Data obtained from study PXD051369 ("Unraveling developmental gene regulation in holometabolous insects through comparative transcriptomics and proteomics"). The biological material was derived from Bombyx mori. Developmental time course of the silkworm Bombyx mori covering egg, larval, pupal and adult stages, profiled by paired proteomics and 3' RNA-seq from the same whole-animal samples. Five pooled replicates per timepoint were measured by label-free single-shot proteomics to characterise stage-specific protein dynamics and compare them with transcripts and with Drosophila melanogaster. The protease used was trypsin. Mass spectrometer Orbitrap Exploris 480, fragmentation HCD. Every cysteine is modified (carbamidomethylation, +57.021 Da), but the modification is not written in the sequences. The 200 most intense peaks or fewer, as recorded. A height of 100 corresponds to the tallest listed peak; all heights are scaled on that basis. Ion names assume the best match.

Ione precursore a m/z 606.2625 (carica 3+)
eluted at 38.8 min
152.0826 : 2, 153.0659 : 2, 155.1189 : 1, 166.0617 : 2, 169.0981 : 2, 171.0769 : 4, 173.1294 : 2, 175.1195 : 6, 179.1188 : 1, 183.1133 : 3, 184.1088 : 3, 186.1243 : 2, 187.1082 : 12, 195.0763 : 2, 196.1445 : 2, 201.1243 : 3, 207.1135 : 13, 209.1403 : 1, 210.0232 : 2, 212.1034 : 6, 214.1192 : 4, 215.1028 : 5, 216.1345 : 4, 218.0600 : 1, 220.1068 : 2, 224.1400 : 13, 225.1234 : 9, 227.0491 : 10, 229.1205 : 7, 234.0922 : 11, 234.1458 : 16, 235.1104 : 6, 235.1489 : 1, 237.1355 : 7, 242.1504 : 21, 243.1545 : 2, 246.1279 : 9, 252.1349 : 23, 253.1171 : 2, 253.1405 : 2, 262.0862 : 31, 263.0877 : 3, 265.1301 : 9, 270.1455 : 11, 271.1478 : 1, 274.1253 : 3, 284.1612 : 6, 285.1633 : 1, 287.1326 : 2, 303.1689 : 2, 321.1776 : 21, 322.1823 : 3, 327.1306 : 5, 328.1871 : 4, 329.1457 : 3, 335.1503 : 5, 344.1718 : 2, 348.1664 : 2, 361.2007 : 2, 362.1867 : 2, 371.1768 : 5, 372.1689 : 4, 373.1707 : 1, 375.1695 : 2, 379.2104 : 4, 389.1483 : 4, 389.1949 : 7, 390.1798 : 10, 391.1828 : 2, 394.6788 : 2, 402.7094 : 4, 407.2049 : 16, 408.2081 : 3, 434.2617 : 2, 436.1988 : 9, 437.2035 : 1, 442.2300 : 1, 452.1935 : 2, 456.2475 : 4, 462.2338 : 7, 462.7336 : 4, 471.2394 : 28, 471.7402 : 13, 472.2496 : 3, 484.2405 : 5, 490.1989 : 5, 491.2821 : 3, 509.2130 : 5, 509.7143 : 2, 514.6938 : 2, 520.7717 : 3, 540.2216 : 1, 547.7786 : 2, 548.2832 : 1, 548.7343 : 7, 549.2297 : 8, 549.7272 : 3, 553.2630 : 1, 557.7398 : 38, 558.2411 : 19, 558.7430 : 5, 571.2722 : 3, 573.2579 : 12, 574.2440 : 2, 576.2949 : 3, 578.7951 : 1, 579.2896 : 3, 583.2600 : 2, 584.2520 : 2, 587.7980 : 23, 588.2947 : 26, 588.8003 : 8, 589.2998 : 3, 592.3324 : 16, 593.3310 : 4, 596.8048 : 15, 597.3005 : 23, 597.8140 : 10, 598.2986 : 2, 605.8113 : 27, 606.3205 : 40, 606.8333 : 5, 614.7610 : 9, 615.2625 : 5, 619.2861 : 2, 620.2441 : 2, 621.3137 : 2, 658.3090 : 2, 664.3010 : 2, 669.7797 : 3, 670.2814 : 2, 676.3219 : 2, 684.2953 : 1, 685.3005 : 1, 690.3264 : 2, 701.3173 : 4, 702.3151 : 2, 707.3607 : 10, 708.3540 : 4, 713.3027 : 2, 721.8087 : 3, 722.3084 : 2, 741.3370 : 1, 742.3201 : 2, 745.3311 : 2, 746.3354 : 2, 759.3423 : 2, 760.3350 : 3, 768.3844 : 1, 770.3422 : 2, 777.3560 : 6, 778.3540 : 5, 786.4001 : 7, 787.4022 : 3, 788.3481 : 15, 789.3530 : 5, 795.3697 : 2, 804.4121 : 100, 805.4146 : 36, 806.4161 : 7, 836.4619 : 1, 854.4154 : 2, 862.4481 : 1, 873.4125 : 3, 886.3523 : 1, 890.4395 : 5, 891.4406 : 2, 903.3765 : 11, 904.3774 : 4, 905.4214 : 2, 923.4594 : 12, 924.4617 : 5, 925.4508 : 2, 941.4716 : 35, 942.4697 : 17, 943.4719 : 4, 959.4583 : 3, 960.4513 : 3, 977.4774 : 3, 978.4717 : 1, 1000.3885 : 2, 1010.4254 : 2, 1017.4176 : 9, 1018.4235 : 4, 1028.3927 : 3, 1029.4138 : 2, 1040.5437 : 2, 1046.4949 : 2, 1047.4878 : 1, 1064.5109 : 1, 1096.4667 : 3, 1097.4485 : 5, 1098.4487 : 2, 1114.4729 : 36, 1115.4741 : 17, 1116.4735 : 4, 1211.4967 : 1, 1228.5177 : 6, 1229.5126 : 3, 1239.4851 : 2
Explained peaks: y1 at 175.1195, y2 at 335.1503, y3 at 436.1988, y4 at 573.2579, y4²⁺ at 287.1326, y5 at 701.3173, y6 at 788.3481, y6²⁺ at 394.6788, y7 at 903.3765, y7²⁺ at 452.1935, y8 at 1017.4176, y8²⁺ at 509.2130, y9 at 1114.4729, y9²⁺ at 557.7398, y10 at 1228.5177, y10²⁺ at 614.7610, y11²⁺ at 664.3010, y12²⁺ at 721.8087, b2 at 262.0862, b3 at 375.1695, b4 at 490.1989, y5-NH3 at 684.2953, y6-H2O at 770.3422, y7-NH3 at 886.3523, y8-NH3 at 1000.3885, y9-H2O at 1096.4667, y9-NH3 at 1097.4485, y9-H2O²⁺ at 548.7343, y9-NH3²⁺ at 549.2297, y10-NH3 at 1211.4967, y12-NH3²⁺ at 713.3027, b6-H2O at 685.3005, a2 at 234.0922, int. PND at 327.1306, int. LDV at 328.1871, int. DVN at 329.1457, int. CLD at 389.1483, int. LDVN at 442.2300, b2 M+1 at 263.0877, y3 M+1 at 437.2035, y8²⁺ M+1 at 509.7143, y9-NH3²⁺ M+1 at 549.7272, y9²⁺ M+1 at 558.2411, y9²⁺ M+2 at 558.7430, y10²⁺ M+1 at 615.2625, y5 M+1 at 702.3151, y12²⁺ M+1 at 722.3084, y6 M+1 at 789.3530, y7 M+1 at 904.3774, y8 M+1 at 1018.4235, y9-NH3 M+1 at 1098.4487, y9 M+1 at 1115.4741, y9 M+2 at 1116.4735, y10 M+1 at 1229.5126
Possible peptides:
1. TCLDVNPNDSQHTCR (almost certain)
Mods: only the fixed ones; Molecular formula: C70H113N25O28S2; Mass error: +1.6 ppm; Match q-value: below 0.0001; Observed mass: 1815.766 Da; Order taken from the database: T1-C2